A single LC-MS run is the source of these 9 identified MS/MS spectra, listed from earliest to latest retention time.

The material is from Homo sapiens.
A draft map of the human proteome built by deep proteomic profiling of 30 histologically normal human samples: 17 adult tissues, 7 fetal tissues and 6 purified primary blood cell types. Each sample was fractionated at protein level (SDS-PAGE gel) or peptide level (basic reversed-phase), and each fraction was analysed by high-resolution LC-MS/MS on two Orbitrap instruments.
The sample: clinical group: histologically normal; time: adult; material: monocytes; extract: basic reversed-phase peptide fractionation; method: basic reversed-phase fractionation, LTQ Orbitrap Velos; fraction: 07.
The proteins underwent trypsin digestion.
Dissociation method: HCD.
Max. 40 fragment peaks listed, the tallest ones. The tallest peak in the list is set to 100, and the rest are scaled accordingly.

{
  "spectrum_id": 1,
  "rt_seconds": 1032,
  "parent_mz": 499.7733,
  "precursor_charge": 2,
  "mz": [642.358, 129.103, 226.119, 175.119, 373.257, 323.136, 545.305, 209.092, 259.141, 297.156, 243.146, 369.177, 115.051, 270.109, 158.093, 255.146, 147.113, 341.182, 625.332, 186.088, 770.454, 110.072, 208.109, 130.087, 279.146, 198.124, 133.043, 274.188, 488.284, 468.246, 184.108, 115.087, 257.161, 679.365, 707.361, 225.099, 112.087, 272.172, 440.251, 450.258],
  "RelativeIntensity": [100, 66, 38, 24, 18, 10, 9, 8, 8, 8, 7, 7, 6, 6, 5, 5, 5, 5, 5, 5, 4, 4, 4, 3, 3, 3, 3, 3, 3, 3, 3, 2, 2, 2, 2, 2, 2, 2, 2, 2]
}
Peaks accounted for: imm(R-NH3) at 112.087; b_1 at 115.051; y_1-NH3 at 158.093; y_1 at 175.119; NK internal at 243.146; y_2-NH3 at 257.161; PGD internal at 270.109; y_2 at 274.188; PGDV internal at 369.177; y_3 at 373.257; PGDVV internal at 468.246; y_4 at 488.284; y_5 at 545.305; y_6-NH3 at 625.332; y_6 at 642.358; y_7 at 770.454
Interpretation: (carb)-ANKPGDVVR
How sure: 99%
Residues whose order the peaks leave open: none

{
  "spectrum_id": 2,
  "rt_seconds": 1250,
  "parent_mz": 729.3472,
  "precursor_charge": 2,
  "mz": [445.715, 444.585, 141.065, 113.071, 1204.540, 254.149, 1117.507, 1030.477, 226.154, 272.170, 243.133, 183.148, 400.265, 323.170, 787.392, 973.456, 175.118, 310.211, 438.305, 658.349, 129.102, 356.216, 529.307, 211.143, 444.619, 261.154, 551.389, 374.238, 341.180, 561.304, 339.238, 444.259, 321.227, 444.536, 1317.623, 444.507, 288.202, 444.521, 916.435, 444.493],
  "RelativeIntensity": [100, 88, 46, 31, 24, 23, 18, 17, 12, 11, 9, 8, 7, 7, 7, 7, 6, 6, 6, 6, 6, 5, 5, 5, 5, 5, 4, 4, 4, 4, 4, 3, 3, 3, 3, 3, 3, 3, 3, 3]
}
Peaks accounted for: a_1 at 113.071; b_1 at 141.065; y_1 at 175.118; a_2 at 226.154; b_2 at 254.149; y_2 at 272.170; b_3-H2O at 323.170; b_3 at 341.180; y_3 at 400.265; y_4 at 529.307; y_5 at 658.349; y_6 at 787.392; y_7 at 916.435; y_8 at 973.456; y_9 at 1030.477; y_10 at 1117.507; y_11 at 1204.540; y_12 at 1317.623
Interpretation: (carb)-PLSSGGEEEEKPR
How sure: 99%
Residues whose order the peaks leave open: none

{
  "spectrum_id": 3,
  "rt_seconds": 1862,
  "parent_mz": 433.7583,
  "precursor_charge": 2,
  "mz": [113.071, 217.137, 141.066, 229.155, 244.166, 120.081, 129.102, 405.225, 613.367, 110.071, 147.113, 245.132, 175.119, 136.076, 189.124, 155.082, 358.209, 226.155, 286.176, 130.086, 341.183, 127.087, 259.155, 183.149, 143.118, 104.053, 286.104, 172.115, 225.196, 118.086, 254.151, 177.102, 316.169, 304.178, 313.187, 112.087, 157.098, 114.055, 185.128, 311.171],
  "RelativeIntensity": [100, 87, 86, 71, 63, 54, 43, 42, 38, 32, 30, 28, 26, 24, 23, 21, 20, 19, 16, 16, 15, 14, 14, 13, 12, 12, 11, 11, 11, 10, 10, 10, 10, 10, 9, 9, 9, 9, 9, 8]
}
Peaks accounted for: a_1 at 113.071; y_1-H2O at 129.102; y_1-NH3 at 130.086; b_1 at 141.066; y_1 at 147.113; a_2 at 226.155; y_2 at 244.166; b_2 at 254.151; b_3 at 311.171; VVN internal at 313.187; y_3-NH3 at 341.183; y_3 at 358.209; y_6 at 613.367
Interpretation: (carb)-PIGVVNPK
How sure: 99%
Residues whose order the peaks leave open: none

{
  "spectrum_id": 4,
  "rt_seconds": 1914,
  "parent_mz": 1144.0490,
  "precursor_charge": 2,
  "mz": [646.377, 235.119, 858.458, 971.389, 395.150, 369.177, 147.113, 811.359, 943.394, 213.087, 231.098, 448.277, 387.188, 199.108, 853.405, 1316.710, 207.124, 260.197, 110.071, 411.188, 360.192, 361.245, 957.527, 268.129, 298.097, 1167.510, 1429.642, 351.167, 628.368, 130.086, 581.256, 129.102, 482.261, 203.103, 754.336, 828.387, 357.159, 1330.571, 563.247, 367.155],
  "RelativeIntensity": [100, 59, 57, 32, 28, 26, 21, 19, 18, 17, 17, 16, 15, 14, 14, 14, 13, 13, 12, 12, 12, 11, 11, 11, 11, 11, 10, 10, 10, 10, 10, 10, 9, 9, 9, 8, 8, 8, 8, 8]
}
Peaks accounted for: imm(H) at 110.071; y_1-H2O at 129.102; y_1-NH3 at 130.086; y_1 at 147.113; PT internal at 199.108; a_2 at 203.103; PH-CO internal at 207.124; b_2-H2O at 213.087; b_2 at 231.098; PH internal at 235.119; y_2 at 260.197; HC(cam) internal at 298.097; C(cam)PV internal at 357.159; PVY internal at 360.192; y_3 at 361.245; PTST internal at 387.188; PHC(cam) internal at 395.150; PDPT internal at 411.188; y_4 at 448.277; y_6-H2O at 628.368; y_6 at 646.377; PHC(cam)PVY internal at 754.336; b_8 at 811.359; y_8 at 858.458; a_9 at 943.394; y_9 at 957.527; b_9 at 971.389; b_11 at 1167.510; y_12 at 1316.710; b_12 at 1330.571; b_13 at 1429.642
Interpretation: TETSASPHC(cam)PVYVPDPTSTIK
How sure: 99%
Residues whose order the peaks leave open: T1-E2, T3-H8, P10-V11, P14-D15, P16-T17

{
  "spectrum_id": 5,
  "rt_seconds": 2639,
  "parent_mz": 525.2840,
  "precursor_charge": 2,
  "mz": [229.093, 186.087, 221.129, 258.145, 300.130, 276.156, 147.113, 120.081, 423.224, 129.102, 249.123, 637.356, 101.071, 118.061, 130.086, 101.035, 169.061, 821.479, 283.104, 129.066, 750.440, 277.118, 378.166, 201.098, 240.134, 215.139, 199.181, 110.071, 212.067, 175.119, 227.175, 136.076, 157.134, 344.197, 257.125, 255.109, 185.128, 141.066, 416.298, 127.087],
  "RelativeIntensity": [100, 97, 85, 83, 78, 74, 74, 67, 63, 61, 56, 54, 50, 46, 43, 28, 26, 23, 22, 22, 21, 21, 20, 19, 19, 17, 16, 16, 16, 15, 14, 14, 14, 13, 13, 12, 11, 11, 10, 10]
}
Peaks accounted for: b_1 at 101.035; imm(Q) at 101.071; imm(F) at 120.081; y_1-H2O at 129.102; y_1-NH3 at 130.086; y_1 at 147.113; AL-CO internal at 157.134; AL internal at 185.128; LI-CO internal at 199.181; a_2 at 201.098; b_2-NH3 at 212.067; IT internal at 215.139; TF-CO internal at 221.129; LI internal at 227.175; b_2 at 229.093; TF internal at 249.123; y_2-H2O at 258.145; y_2 at 276.156; FE internal at 277.118; b_3-NH3 at 283.104; b_3 at 300.130; TFE internal at 378.166; y_3 at 423.224; y_5 at 637.356; y_6 at 750.440; y_7 at 821.479
Interpretation: (carb)-GQALITFEK
How sure: 99%
Residues whose order the peaks leave open: I5-T6

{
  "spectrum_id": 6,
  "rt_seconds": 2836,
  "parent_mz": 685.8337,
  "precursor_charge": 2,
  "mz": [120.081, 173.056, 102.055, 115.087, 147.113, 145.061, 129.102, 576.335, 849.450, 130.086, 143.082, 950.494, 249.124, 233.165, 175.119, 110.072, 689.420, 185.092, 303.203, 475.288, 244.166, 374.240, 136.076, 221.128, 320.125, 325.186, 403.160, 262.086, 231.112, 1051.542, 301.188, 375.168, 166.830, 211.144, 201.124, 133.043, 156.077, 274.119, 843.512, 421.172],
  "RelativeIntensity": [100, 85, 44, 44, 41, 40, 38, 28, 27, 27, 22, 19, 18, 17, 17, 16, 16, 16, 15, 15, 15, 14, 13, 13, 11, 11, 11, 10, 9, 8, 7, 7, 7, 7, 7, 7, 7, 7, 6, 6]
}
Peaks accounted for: imm(E) at 102.055; imm(F) at 120.081; y_1-H2O at 129.102; y_1-NH3 at 130.086; imm(C(cam)) at 133.043; a_1 at 145.061; y_1 at 147.113; b_1 at 173.056; FT-CO internal at 221.128; FT-H2O internal at 231.112; FT internal at 249.124; TC(cam) internal at 262.086; y_3 at 303.203; b_2 at 320.125; y_4 at 374.240; TC(cam)L internal at 375.168; b_3-H2O at 403.160; b_3 at 421.172; y_5 at 475.288; y_6 at 576.335; y_7 at 689.420; y_8 at 849.450; y_9 at 950.494; y_10 at 1051.542
Interpretation: (carb)-EFTTC(cam)LTTAGVK
How sure: 99%
Residues whose order the peaks leave open: G10-V11

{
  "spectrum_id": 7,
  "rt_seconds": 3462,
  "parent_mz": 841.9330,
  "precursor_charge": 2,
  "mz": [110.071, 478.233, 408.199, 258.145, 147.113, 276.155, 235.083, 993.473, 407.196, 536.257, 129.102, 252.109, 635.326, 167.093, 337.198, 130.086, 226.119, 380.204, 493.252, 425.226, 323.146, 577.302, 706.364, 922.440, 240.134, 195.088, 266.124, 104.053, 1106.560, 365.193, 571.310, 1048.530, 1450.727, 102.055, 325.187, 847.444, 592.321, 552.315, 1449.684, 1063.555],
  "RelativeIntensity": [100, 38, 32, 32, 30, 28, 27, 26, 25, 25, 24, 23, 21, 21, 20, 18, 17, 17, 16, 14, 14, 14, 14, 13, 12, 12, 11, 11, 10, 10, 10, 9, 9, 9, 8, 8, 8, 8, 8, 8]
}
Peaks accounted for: imm(E) at 102.055; imm(M) at 104.053; imm(H) at 110.071; y_1-H2O at 129.102; y_1-NH3 at 130.086; y_1 at 147.113; GH-CO internal at 167.093; GH internal at 195.088; y_2-H2O at 258.145; HQ internal at 266.124; y_2 at 276.155; GHQ internal at 323.146; HQV internal at 365.193; a_4 at 380.204; y_3 at 407.196; b_4 at 408.199; y_4 at 478.233; b_5 at 536.257; y_5 at 577.302; b_6 at 635.326; b_7 at 706.364; b_9 at 922.440; b_10 at 993.473; y_10 at 1048.530; b_11 at 1106.560
Interpretation: (carb)-GLGHQVATDALVAMEK
How sure: 99%
Residues whose order the peaks leave open: G1-H4, T8-D9

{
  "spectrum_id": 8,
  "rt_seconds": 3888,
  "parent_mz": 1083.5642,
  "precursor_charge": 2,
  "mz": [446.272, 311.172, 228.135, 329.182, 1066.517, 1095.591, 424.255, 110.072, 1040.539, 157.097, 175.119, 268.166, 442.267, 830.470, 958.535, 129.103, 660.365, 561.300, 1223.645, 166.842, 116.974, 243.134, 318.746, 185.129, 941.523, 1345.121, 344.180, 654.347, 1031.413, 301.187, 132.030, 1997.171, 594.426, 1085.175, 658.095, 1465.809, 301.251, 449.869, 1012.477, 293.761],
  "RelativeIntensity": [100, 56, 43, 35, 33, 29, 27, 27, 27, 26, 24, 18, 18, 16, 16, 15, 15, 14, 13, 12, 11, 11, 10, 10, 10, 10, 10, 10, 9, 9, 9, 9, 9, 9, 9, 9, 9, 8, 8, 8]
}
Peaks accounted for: imm(H) at 110.072; a_1 at 129.103; b_1 at 157.097; y_1 at 175.119; b_2 at 228.135; LE internal at 243.134; a_3 at 301.187; b_3-H2O at 311.172; b_3 at 329.182; TLE internal at 344.180; b_4-H2O at 424.255; b_4 at 442.267; y_4 at 446.272; y_5 at 561.300; b_6-H2O at 654.347; y_6 at 660.365; y_8 at 830.470; y_9 at 958.535; y_10 at 1095.591; y_11 at 1223.645
Interpretation: (carb)-LATLETEAAQHQAVVDGLTR
How sure: 99%
Residues whose order the peaks leave open: E5-A9, A13-V14, G17-T19

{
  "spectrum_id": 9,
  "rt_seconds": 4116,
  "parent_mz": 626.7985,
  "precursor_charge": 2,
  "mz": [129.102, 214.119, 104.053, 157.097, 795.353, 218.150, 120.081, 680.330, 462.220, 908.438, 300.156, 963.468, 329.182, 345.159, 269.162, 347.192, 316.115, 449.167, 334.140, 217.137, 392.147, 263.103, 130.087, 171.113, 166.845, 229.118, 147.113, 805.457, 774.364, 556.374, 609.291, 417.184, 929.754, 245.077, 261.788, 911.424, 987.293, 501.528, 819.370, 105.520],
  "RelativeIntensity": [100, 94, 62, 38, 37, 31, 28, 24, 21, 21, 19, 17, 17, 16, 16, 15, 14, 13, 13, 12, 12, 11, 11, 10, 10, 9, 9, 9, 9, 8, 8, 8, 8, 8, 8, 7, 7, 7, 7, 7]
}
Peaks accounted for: imm(M) at 104.053; imm(F) at 120.081; a_1 at 129.102; y_1-NH3 at 130.087; y_1 at 147.113; b_1 at 157.097; b_2 at 214.119; y_2 at 218.150; ID internal at 229.118; DE internal at 245.077; FD internal at 263.103; IDA internal at 300.156; DEA internal at 316.115; y_3-H2O at 329.182; DAF internal at 334.140; b_3 at 345.159; y_3 at 347.192; FDE internal at 392.147; GMID internal at 417.184; DAFD internal at 449.167; y_4 at 462.220; y_5 at 609.291; y_6 at 680.330; y_7 at 795.353; y_8 at 908.438
Interpretation: (carb)-LGMIDAFDEAK
How sure: 99%
Residues whose order the peaks leave open: none